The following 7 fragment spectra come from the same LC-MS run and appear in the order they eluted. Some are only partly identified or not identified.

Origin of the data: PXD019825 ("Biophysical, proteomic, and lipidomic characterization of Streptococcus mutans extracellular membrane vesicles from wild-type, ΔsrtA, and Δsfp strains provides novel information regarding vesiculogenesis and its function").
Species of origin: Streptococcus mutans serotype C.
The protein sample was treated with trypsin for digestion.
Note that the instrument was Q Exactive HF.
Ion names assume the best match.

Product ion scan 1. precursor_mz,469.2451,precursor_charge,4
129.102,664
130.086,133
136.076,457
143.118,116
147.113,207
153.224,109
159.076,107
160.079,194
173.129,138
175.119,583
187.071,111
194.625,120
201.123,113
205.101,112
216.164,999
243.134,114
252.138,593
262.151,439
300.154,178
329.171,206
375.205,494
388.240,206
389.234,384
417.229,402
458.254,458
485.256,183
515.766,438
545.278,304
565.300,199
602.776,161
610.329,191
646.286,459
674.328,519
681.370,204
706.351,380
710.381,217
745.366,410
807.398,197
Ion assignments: y1 175.119, y3 388.240, y3^2+ 194.625, y3^3+ 130.086, y4^2+ 252.138, y8^2+ 458.254, y9^2+ 515.766, y10^2+ 565.300, b3 417.229, b5 674.328, b6 745.366, y4-H2O 485.256, b5-CH4SO 610.329, b6-CH4SO 681.370, a3 389.234, internal-DA-CO 159.076, internal-DA 187.071, internal-EAV 300.154
ID: RM[Oxidation]LQEAVDALIDN[Deamidated]GRR
Certainty: very strong
Competing matches: none
Source protein: DNA-directed RNA polymerase subunit beta' (rpoC, Q8DS47) | Location: 287-302 | Neutral mass: 1872.951 Da

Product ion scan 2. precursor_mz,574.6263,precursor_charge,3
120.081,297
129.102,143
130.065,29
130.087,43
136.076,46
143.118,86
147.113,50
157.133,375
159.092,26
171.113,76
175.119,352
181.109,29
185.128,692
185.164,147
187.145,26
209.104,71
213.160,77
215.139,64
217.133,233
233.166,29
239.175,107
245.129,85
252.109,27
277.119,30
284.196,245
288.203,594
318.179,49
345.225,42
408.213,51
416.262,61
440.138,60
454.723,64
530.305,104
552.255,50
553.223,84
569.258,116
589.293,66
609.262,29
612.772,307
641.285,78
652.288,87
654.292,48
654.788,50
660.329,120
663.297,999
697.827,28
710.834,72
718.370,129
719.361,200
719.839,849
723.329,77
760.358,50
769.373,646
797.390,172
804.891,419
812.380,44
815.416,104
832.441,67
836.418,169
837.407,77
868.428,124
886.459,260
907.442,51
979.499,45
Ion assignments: y1 175.119, y3 345.225, y4 416.262, y5 530.305, y7 718.370, y8 815.416, y8^2+ 408.213, y9 886.459, y12^2+ 569.258, y13^2+ 612.772, y14^2+ 663.297, y15^2+ 719.839, y16^2+ 769.373, y17^2+ 804.891, b2 185.128, b3 284.196, b9 836.418, b10 907.442, y14-H2O^2+ 654.292, y14-NH3^2+ 654.788, y15-H2O^2+ 710.834, a2 157.133, internal-AV-CO 143.118, internal-AV 171.113, internal-VL-CO 185.164, internal-LT-CO 187.145, internal-VL 213.160, internal-LT 215.139
ID: IAVLTSGGDAPGMNAAVR with a sodium ion in place of a proton (+21.982 Da); the site is not settled
Certainty: strong
Competing matches: none
Source protein: ATP-dependent 6-phosphofructokinase (pfkA, Q8DTX6) | Location: 4-21 | Neutral mass: 1720.857 Da

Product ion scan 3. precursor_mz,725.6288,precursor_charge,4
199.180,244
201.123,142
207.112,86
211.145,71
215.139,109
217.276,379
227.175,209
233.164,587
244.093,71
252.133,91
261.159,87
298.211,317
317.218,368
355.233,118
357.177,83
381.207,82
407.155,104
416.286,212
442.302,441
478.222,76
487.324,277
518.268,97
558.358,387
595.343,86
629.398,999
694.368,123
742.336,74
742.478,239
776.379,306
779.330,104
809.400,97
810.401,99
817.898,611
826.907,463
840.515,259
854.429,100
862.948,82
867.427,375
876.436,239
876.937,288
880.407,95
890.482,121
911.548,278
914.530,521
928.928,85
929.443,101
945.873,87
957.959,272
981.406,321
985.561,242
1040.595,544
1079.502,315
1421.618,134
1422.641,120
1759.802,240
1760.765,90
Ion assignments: y3 317.218, y4 416.286, y5 487.324, y6 558.358, y7 629.398, y8 742.478, y10 914.530, y11 985.561, b2 227.175, b3 355.233, b6 694.368, b7 809.400, b13^2+ 776.379, b14^2+ 826.907, b15^2+ 876.436, b16^2+ 957.959, b19^2+ 1079.502, b14-H2O^2+ 817.898, b15-H2O^2+ 867.427, a2 199.180, internal-TV 201.123, internal-AGD 244.093, internal-AGDI 357.177, internal-YAGD 407.155, b7 isotope 810.401, b15^2+ isotope 876.937
ID: ILQMHAN[Deamidated]SRQEIETVYAGDIAAAVGLK
Certainty: strong
Competing matches: ILQMHANSRQ[Deamidated]EIETVYAGDIAAAVGLK (very weak)
These differ only in where the modification sits.
Source protein: Elongation factor G (fusA, Q8DVV4) | Location: 354-380 | Neutral mass: 2898.486 Da

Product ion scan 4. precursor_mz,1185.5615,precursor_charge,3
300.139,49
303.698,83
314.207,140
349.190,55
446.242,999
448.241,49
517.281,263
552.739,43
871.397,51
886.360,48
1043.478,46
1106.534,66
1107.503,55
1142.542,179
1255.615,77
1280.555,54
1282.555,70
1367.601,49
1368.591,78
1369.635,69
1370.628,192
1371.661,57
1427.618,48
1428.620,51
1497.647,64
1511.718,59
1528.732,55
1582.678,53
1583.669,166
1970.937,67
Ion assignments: y11 1282.555, y14 1497.647, b3 314.207, b9 1043.478, b10 1142.542, b11 1255.615, b14 1528.732, b18 1970.937, b28^2+ 1511.718, b16-NH3^2+ 871.397
ID: TIVFNTN[Deamidated]HDVLDGTETVISGASC[Carbamidomethyl]TTNC[Carbamidomethyl]LAPM[Oxidation]AK
Certainty: weak
Competing matches: TIVFN[Deamidated]TNHDVLDGTETVISGASC[Carbamidomethyl]TTNC[Carbamidomethyl]LAPM[Oxidation]AK (weak)
These differ only in where the modification sits.
Source protein: Glyceraldehyde-3-phosphate dehydrogenase (gapC, Q8DVV3) | Location: 131-163 | Neutral mass: 3553.663 Da

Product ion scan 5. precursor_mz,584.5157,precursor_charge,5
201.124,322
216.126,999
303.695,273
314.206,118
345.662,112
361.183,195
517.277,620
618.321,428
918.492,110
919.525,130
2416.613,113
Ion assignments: y3 361.183, y5 517.277, y6 618.321, b2 201.124, b3 314.206, b17-H2O^2+ 918.492
ID: TVLIQELIHNIAQEHGGISVFTGVGER via the M+1 peak
Certainty: weak
Competing matches: TVLIQELIHN[Deamidated]IAQEHGGISVFTGVGER (very weak)
Deamidation and a 13C precursor both add about 1 Da.
Neutral mass: 2917.542 Da (M+1 peak)

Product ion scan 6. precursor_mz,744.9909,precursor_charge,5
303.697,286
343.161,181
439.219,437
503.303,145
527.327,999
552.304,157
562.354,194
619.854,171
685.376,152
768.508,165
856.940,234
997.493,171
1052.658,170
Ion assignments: y5 527.327, y7 768.508, y10 1052.658, y11^2+ 562.354, y12^2+ 619.854, y13^2+ 685.376, y17^2+ 856.940, b3 343.161, b4-NH3 439.219, b5-NH3 552.304
ID: QDVILFIDEIHEIVGAGSAGDGNMDAGNILKPALAR via the M+1 peak
Certainty: weak
Competing matches: none
Neutral mass: 3719.918 Da (M+1 peak)

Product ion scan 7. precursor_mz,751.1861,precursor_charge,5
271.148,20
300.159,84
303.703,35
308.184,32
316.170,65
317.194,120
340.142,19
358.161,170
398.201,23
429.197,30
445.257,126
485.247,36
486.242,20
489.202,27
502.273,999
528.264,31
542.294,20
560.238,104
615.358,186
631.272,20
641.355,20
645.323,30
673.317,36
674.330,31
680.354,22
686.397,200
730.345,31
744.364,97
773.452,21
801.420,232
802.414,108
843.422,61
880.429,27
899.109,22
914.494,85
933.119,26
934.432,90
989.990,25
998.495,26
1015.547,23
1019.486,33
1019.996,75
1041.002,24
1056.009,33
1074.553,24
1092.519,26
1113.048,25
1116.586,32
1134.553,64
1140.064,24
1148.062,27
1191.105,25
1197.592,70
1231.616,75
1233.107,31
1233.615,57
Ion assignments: y3 317.194, y4 445.257, y5 502.273, y6 615.358, y6^2+ 308.184, y7 686.397, y8 801.420, y9 914.494, y10 1015.547, y11 1116.586, y12 1231.616, y13^2+ 680.354, y21^2+ 1134.553, y22^2+ 1191.105, y26^3+ 899.109, b3 316.170, b5 560.238, b6 673.317, b7 744.364, b8 843.422, y5-NH3 485.247, a6 645.323, internal-LED 358.161, internal-EDIA 429.197, internal-MLED 489.202
ID: AMLEDIAVLTGGTVITEDLGLELKDTTIDALGQAAR plus a calcium ion in place of two protons (+37.947 Da), site not determined
Certainty: strong
Competing matches: none
Source protein: Chaperonin GroEL (groEL, Q8CWW6) | Location: 285-320 | Neutral mass: 3750.894 Da